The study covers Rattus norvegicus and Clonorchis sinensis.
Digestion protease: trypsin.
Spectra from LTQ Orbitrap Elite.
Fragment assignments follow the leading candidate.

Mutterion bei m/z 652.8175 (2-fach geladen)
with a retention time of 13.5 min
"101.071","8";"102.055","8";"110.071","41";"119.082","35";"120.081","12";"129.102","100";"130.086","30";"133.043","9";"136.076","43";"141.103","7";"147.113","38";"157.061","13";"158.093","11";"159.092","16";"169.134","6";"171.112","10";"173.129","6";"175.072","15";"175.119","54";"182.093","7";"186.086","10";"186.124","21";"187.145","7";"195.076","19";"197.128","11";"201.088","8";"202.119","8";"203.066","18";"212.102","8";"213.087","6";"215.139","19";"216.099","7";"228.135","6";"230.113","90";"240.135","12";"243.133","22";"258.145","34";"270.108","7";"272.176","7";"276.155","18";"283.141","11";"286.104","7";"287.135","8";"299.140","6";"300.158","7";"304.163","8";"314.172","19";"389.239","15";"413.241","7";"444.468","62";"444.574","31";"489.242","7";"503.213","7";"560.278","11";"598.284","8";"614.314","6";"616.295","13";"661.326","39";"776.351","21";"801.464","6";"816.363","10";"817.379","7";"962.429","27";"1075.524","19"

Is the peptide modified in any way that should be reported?
None.

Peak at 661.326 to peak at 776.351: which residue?
A difference of 115.025 is observed; it matches aspartate (D), residue mass 115.027.

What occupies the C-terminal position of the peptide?
Arginine, symbol R.

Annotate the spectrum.
y1 (175.12), y2 (304.16), y4 (489.24), y5 (560.28), y6 (661.33), y7 (776.35), y8 (962.43), y9 (1075.52), b2 (230.11), y1-NH3 (158.09), y2-NH3 (287.14), b2-H2O (212.10), b2-NH3 (213.09), a2 (202.12), imm Q (101.07), imm E (102.06), imm W (159.09)

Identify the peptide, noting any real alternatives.
TQIWDTAGQER, probability 0.99

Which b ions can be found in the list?
b2.

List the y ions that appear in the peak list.
y1, y2, y4, y5, y6, y7, y8 and y9.

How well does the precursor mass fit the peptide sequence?
Error in ppm: +3.7 (calculated m/z 652.8151).